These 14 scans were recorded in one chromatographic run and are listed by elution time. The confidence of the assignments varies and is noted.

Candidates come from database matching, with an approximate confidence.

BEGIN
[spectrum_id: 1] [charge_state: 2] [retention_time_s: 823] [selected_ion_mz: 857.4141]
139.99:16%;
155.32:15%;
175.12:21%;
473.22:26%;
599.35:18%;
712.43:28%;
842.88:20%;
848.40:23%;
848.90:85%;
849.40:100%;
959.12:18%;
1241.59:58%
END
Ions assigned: 175.12 -> y1+ +R | 1241.59 -> y12+ | 473.22 -> b4+ | 848.40 -> parent-H2O++ | 848.90 -> parent-NH3++ | 849.40 -> parent-NH3++ 13C
Match: MGQRPQNSNNAGGNLR
Assignment confidence: about even
Observed mass: 1712.814 Da

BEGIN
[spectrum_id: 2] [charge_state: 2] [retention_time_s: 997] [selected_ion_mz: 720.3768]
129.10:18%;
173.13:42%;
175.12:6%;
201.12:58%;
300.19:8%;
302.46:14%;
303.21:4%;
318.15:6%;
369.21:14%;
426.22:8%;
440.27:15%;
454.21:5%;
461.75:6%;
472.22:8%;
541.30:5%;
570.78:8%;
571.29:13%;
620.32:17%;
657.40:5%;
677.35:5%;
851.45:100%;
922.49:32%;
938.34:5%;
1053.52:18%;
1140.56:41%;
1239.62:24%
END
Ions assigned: 175.12 -> y1+ +R | 440.27 -> y3+ +HK | 851.45 -> y7+ | 426.22 -> y7++ | 922.49 -> y8+ +A | 461.75 -> y8++ | 1053.52 -> y9+ +M | 1140.56 -> y10+ +S | 570.78 -> y10++ | 1239.62 -> y11+ +V | 620.32 -> y11++ | 201.12 -> b2+ +TV | 300.19 -> b3+ +V | 369.21 -> b4-H2O+ | 571.29 -> b6-H2O+ | 173.13 -> a2+ | 318.15 -> internal VSM
Match: TVVSMAPAQDHKR
Assignment confidence: almost certain
Formula: C60H102N20O19S; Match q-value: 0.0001; Observed mass: 1438.739 Da

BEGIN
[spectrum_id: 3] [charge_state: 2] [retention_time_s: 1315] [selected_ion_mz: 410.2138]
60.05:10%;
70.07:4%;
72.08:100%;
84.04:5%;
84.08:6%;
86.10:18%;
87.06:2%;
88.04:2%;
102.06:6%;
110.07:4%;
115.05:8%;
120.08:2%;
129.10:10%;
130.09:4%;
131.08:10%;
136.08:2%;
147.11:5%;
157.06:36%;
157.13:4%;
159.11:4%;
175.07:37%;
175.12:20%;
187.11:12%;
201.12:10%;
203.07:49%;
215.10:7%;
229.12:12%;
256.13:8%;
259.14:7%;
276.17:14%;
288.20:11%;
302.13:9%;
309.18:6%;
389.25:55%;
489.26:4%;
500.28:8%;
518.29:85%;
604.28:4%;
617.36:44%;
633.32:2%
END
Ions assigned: 175.12 -> y1+ +R | 276.17 -> y2+ +T | 389.25 -> y3+ +L | 518.29 -> y4+ +E | 617.36 -> y5+ +V | 309.18 -> y5++ | 203.07 -> b2+ +SD | 302.13 -> b3+ +V | 259.14 -> y2-NH3+ | 500.28 -> y4-H2O+ | 60.05 -> a1+ | 175.07 -> a2+ | 187.11 -> internal DV-CO | 201.12 -> internal VE-CO | 215.10 -> internal DV | 229.12 -> internal VE | 72.08 -> immonium V | 84.04 -> immonium E-H2O | 86.10 -> immonium L/I | 88.04 -> immonium D | 102.06 -> immonium E
Match: SDVELTR
Assignment confidence: almost certain
Formula: C33H58N10O14; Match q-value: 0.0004; Observed mass: 818.413 Da

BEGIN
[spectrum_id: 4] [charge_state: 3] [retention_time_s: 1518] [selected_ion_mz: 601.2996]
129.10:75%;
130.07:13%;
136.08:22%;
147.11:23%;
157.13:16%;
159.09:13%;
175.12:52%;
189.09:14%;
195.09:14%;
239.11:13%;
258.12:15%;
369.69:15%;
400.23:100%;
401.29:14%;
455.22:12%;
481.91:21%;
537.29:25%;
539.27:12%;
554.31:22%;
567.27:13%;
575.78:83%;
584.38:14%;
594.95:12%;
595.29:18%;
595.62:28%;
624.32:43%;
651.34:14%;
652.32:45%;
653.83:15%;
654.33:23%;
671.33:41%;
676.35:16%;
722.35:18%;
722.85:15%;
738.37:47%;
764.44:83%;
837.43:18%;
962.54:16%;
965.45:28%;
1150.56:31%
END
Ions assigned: 175.12 -> y1+ +R | 400.23 -> y3+ +PQ | 537.29 -> y4+ +H | 624.32 -> y5+ +S | 738.37 -> y6+ +N | 369.69 -> y6++ | 837.43 -> y7+ +V | 1150.56 -> y10+ +PSE | 575.78 -> y10++ | 653.83 -> y12++ +GV | 722.35 -> y13++ +H | 481.91 -> y13+++ | 539.27 -> y15+++ +AT | 258.12 -> b2+ +WA | 652.32 -> b6+ | 965.45 -> b9+ +PSE | 567.27 -> y10-NH3++ | 595.29 -> parent-H2O+++ | 595.62 -> parent-NH3+++ | 195.09 -> internal HG | 239.11 -> internal TH | 159.09 -> immonium W | 654.33 -> y12++ 13C
Match: WATHGVPSEVNSHPQR
Assignment confidence: highly likely
Formula: C78H116N26O24; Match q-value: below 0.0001; Observed mass: 1800.877 Da

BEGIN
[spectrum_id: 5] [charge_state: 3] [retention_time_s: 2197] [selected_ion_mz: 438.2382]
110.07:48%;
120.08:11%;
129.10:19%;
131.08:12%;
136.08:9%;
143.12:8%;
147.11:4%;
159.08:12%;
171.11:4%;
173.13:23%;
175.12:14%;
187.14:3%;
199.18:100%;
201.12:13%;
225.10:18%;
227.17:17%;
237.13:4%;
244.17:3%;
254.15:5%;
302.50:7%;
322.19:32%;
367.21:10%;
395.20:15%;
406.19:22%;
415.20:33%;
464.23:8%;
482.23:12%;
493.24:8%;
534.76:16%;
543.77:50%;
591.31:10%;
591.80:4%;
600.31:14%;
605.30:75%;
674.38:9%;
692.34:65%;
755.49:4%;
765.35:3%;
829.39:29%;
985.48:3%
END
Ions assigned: 175.12 -> y1+ +R | 322.19 -> y2+ +F | 605.30 -> y5+ +PGE | 692.34 -> y6+ +S | 829.39 -> y7+ +H | 415.20 -> y7++ | 985.48 -> y9+ +GV | 493.24 -> y9++ | 543.77 -> y10++ +T | 600.31 -> y11++ +I | 227.17 -> b2+ +II | 406.19 -> y7-H2O++ | 534.76 -> y10-H2O++ | 591.31 -> y11-H2O++ | 591.80 -> y11-NH3++ | 199.18 -> a2+ | 131.08 -> internal TG-CO | 159.08 -> internal TG | 225.10 -> internal HS | 237.13 -> internal VH | 395.20 -> internal TGVH | 110.07 -> immonium H | 120.08 -> immonium F
Match: IITGVHSPGEFR
Assignment confidence: almost certain
Formula: C59H93N17O17; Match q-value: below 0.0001; Observed mass: 1311.693 Da

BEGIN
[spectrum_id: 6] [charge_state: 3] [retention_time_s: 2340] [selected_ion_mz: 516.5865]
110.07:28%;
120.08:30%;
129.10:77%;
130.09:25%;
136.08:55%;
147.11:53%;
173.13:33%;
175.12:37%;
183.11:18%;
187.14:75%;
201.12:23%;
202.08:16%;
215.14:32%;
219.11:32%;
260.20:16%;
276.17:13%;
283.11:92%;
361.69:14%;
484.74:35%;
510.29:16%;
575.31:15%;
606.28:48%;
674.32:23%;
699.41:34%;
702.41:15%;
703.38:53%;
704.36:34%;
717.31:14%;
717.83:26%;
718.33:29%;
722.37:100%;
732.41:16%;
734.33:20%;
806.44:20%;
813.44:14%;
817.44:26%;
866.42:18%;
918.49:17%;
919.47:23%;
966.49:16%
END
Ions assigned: 175.12 -> y1+ +R | 866.42 -> y6+ | 674.32 -> y10++ | 717.83 -> y11++ +S | 201.12 -> b2+ +LS | 183.11 -> b2-H2O+ | 173.13 -> a2+ | 110.07 -> immonium H | 136.08 -> immonium Y | 718.33 -> y11++ 13C
Match: LSAC(+57.02)LHYYIHDR
Assignment confidence: highly likely
Formula: C69H102N20O19S; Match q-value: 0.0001; Observed mass: 1546.738 Da

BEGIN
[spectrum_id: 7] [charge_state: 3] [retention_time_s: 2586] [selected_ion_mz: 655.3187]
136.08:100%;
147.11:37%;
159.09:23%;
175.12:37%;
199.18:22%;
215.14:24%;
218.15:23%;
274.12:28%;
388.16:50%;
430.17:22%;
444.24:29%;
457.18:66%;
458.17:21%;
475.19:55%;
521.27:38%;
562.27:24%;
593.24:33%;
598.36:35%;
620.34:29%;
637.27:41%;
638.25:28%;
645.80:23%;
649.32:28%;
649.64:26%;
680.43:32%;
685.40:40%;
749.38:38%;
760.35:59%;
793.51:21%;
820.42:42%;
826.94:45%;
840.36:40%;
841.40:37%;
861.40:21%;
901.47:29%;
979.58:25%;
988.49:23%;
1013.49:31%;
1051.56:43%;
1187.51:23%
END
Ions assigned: 175.12 -> y1+ +R | 620.34 -> y5+ | 749.38 -> y6+ +E | 820.42 -> y7+ +A | 861.40 -> y15++ | 1013.49 -> b9+ | 215.14 -> a2+ | 649.32 -> parent-H2O+++ | 649.64 -> parent-NH3+++
Match: ELEGRVEEAMAETSKER
Assignment confidence: highly likely
Formula: C79H134N24O32S; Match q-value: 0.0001; Observed mass: 1962.934 Da

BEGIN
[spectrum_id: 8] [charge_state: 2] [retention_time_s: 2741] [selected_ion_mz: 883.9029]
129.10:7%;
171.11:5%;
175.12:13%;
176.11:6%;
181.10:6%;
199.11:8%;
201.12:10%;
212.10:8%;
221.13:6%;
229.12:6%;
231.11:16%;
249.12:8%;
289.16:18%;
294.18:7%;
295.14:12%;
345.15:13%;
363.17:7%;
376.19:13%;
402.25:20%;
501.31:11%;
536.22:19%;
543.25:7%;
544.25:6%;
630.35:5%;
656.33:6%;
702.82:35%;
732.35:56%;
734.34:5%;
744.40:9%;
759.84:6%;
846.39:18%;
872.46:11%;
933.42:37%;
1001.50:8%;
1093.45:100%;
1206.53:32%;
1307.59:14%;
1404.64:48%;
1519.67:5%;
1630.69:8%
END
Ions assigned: 175.12 -> y1+ +R | 289.16 -> y2+ +N | 376.19 -> y3+ +S | 536.22 -> y4+ +C(+57.02) | 732.35 -> y6+ +PV | 846.39 -> y7+ +N | 933.42 -> y8+ +S | 1093.45 -> y9+ +C(+57.02) | 1206.53 -> y10+ +I | 1307.59 -> y11+ +T | 1404.64 -> y12+ +P | 702.82 -> y12++ | 759.84 -> y13++ +N | 249.12 -> b2+ +FT | 363.17 -> b3+ +N | 231.11 -> b2-H2O+ | 345.15 -> b3-H2O+ | 543.25 -> b5-H2O+ | 221.13 -> a2+ | 171.11 -> internal PT-CO | 181.10 -> internal PT-H2O | 199.11 -> internal PT | 212.10 -> internal NP
Match: FTNPTIC(+57.02)SNPVC(+57.02)SNR
Assignment confidence: almost certain
Formula: C72H115N23O25S2; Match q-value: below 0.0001; Observed mass: 1765.791 Da
Probably co-isolated: DLEDM(+15.99)M(+15.99)EQNEVLNR (2+), giving 229.12 -> b2+ | 402.25 -> y3+ | 501.31 -> y4+ | 630.35 -> y5+ | 744.40 -> y6+ | 872.46 -> y7+ | 1001.50 -> y8+

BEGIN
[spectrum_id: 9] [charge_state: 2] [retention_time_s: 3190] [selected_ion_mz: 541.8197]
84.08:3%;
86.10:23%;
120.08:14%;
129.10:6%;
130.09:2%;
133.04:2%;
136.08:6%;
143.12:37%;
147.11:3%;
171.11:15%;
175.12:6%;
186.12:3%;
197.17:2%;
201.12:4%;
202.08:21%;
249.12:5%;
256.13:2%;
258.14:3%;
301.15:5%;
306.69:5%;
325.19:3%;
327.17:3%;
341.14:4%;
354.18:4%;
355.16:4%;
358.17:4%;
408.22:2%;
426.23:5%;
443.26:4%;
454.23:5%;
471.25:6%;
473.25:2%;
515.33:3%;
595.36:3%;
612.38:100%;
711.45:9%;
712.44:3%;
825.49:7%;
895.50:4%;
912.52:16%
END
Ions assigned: 175.12 -> y1+ +R | 515.33 -> y4+ +INL | 612.38 -> y5+ +P | 306.69 -> y5++ | 711.45 -> y6+ +V | 825.49 -> y7+ +N | 912.52 -> y8+ +S | 171.11 -> b2+ +GI | 258.14 -> b3+ +S | 471.25 -> b5+ +NV | 595.36 -> y5-NH3+ | 895.50 -> y8-NH3+ | 354.18 -> b4-H2O+ | 355.16 -> b4-NH3+ | 454.23 -> b5-NH3+ | 143.12 -> a2+ | 443.26 -> a5+ | 201.12 -> internal IS | 202.08 -> internal SN | 301.15 -> internal SNV | 325.19 -> internal PIN | 86.10 -> immonium L/I
Match: GISNVPINLR
Assignment confidence: almost certain
Formula: C47H83N15O14; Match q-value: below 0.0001; Observed mass: 1081.625 Da

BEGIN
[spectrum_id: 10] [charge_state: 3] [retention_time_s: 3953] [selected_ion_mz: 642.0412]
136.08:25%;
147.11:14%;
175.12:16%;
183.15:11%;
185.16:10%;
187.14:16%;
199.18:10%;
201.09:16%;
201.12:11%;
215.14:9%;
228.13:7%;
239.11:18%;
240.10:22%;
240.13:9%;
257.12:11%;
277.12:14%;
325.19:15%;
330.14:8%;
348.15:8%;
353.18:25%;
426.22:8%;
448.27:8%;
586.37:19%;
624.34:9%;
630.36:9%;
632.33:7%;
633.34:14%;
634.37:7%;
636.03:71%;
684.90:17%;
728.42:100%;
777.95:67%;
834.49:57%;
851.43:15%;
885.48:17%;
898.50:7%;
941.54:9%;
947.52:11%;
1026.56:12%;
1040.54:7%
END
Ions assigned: 175.12 -> y1+ +R | 586.37 -> y5+ | 885.48 -> y8+ +PSD | 634.37 -> y11++ +LRL | 684.90 -> y12++ +T | 728.42 -> y13++ +S | 777.95 -> y14++ +V | 834.49 -> y15++ +I | 257.12 -> b2+ +QQ | 239.11 -> b2-H2O+ | 240.10 -> b2-NH3+ | 353.18 -> b3-NH3+ | 636.03 -> parent-H2O+++ | 187.14 -> internal TL-CO | 215.14 -> internal TL
Match: QQIVSTLRLPSDVAQIR
Assignment confidence: highly likely
Formula: C83H146N26O26; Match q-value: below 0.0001; Observed mass: 1923.102 Da

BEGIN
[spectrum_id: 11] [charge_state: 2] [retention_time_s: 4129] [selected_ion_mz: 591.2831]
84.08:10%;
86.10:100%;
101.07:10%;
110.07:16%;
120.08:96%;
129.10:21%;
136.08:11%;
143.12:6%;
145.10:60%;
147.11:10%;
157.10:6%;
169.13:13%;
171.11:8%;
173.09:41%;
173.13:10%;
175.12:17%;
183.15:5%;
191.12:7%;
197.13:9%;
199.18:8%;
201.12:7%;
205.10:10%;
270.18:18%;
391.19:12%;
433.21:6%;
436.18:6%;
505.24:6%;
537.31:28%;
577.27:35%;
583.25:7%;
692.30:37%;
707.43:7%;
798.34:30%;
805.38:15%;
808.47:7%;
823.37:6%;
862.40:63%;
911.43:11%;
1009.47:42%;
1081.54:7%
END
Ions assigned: 175.12 -> y1+ +R | 391.19 -> y3+ +SE | 577.27 -> y4+ +W | 692.30 -> y5+ +D | 805.38 -> y6+ +L | 862.40 -> y7+ +G | 1009.47 -> y8+ +F | 505.24 -> y8++ | 173.09 -> b2+ +TA | 145.10 -> a2+ | 143.12 -> internal GL-CO | 171.11 -> internal GL | 205.10 -> internal FG | 433.21 -> internal FGLD | 86.10 -> immonium L/I | 120.08 -> immonium F
Match: TAFGLDWSER
Assignment confidence: almost certain
Formula: C53H76N14O17; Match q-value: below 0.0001; Observed mass: 1180.552 Da

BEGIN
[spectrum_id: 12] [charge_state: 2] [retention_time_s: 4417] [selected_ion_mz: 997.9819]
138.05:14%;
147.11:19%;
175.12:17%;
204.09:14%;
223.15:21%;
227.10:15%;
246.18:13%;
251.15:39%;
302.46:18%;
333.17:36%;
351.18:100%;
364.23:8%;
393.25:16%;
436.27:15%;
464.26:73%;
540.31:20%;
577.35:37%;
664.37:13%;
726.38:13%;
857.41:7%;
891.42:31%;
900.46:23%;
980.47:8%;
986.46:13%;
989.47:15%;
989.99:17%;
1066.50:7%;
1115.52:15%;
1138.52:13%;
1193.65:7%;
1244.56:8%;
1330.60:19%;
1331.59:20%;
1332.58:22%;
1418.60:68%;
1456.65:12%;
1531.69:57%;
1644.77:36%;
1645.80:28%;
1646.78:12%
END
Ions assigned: 147.11 -> y1+ +K | 246.18 -> y2+ +V | 393.25 -> y3+ +F | 540.31 -> y4+ +F | 726.38 -> y6+ +GE | 857.41 -> y7+ +M | 986.46 -> y8+ +E | 1115.52 -> y9+ +E | 1244.56 -> y10+ +E | 1331.59 -> y11+ +S | 1418.60 -> y12+ +S | 1531.69 -> y13+ +I | 1644.77 -> y14+ +L | 891.42 -> y15++ +H | 351.18 -> b3+ +NVH | 464.26 -> b4+ +L | 577.35 -> b5+ +I | 664.37 -> b6+ +S | 1138.52 -> b10+ | 333.17 -> b3-H2O+ | 436.27 -> a4+ | 989.47 -> parent-NH3++ | 223.15 -> internal HL-CO | 251.15 -> internal HL | 364.23 -> internal HLI | 1332.58 -> y11+ 13C
Match: NVHLISSEEEMGEFFVK
Assignment confidence: almost certain
Formula: C89H135N21O29S; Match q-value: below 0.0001; Observed mass: 1993.949 Da

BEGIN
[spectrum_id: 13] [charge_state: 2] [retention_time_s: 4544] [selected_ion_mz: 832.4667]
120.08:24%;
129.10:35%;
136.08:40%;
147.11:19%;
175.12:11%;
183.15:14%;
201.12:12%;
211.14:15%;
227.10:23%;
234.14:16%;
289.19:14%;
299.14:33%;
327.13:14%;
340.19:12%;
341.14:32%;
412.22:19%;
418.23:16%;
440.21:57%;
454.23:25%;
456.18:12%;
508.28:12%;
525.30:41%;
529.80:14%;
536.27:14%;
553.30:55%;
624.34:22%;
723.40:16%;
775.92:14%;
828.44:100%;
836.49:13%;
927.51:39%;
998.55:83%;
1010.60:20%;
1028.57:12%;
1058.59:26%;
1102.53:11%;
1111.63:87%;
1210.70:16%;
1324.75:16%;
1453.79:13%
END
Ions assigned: 147.11 -> y1+ +K | 289.19 -> y3+ +AA | 418.23 -> y4+ +E | 828.44 -> y8+ | 927.51 -> y9+ +V | 998.55 -> y10+ +A | 1111.63 -> y11+ +I | 1210.70 -> y12+ +V | 1324.75 -> y13+ +N | 1453.79 -> y14+ +E | 775.92 -> y15++ +P | 211.14 -> b2+ +IP | 340.19 -> b3+ +E | 454.23 -> b4+ +N | 553.30 -> b5+ +V | 836.49 -> b8+ +IAV | 129.10 -> y1-H2O+ | 201.12 -> y2-NH3+ | 536.27 -> b5-NH3+ | 183.15 -> a2+ | 525.30 -> a5+ | 227.10 -> internal PE | 341.14 -> internal PEN | 440.21 -> internal PENV | 624.34 -> internal PENVIA
Match: IPENVIAVPDVVEAAK
Assignment confidence: almost certain
Formula: C75H126N18O24; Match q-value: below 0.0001; Observed mass: 1662.919 Da

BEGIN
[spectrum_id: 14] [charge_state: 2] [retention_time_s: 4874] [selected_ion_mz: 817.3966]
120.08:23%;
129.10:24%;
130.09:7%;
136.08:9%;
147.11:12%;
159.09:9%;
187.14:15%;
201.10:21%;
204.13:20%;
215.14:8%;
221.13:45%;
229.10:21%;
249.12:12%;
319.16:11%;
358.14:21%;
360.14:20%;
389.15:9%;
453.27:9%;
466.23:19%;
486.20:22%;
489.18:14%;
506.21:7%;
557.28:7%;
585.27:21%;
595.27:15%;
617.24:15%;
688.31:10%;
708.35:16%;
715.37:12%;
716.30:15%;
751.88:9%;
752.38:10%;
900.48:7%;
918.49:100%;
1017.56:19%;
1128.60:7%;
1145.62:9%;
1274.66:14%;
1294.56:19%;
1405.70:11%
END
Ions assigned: 147.11 -> y1+ +K | 204.13 -> y2+ +G | 319.16 -> y3+ +D | 466.23 -> y4+ +F | 595.27 -> y5+ +E | 708.35 -> y6+ +L | 918.49 -> y8+ +PI | 1017.56 -> y9+ +V | 1145.62 -> y10+ +Q | 1274.66 -> y11+ +E | 1405.70 -> y12+ +M | 751.88 -> y13++ +P | 229.10 -> b2+ +MP | 360.14 -> b3+ +M | 489.18 -> b4+ +E | 617.24 -> b5+ +Q | 716.30 -> b6+ +V | 129.10 -> y1-H2O+ | 130.09 -> y1-NH3+ | 900.48 -> y8-H2O+ | 1128.60 -> y10-NH3+ | 201.10 -> a2+ | 688.31 -> a6+ | 358.14 -> internal PME | 389.15 -> internal MEQ | 453.27 -> internal PILE | 486.20 -> internal PMEQ | 585.27 -> internal PMEQV | 120.08 -> immonium F | 752.38 -> y13++ 13C
Match: MPMEQVPILEFDGK
Assignment confidence: highly likely
Formula: C73H116N16O22S2; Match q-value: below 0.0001; Observed mass: 1632.779 Da

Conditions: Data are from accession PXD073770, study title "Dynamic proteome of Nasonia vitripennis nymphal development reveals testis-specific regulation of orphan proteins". Sample organism: Nasonia vitripennis. Digestion of the proteins employed trypsin. Measured on Q Exactive HF.